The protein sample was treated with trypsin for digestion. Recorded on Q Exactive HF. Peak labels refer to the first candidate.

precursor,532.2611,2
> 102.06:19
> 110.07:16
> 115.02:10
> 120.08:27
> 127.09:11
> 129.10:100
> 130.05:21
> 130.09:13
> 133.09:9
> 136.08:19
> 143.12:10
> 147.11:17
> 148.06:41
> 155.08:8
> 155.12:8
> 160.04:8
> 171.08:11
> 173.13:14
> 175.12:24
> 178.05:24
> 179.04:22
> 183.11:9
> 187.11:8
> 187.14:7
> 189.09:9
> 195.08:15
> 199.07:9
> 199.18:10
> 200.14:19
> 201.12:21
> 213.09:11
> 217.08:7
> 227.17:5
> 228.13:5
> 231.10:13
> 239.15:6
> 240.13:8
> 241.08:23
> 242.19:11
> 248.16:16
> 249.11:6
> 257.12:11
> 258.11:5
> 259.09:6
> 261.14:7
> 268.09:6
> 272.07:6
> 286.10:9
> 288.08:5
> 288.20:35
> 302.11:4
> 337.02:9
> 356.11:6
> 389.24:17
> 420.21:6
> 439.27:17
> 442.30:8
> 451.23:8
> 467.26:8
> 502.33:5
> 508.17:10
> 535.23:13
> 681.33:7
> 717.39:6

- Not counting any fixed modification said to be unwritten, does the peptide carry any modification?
  No, nothing to report.

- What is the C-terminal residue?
  That is glutamate (E).

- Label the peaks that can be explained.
  102.06,a_1
130.05,y_1-H2O
148.06,y_1
231.10,a_2
241.08,b_2-H2O
259.09,b_2
261.14,y_2
356.11,b_3-H2O
389.24,y_3
502.33,y_4

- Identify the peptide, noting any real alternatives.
  #1 EEDTSLKLE	secure

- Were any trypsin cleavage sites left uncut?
  Missed after K7; count 1.

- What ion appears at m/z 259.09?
  For m/z 259.09, the assignment is b_2: the first 2 residues (EE), charge 1+.

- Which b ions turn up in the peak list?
  b2.

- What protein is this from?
  Amino acid transporter heavy chain SLC3A2 (Slc3a2, P10852), residues 500 to 508.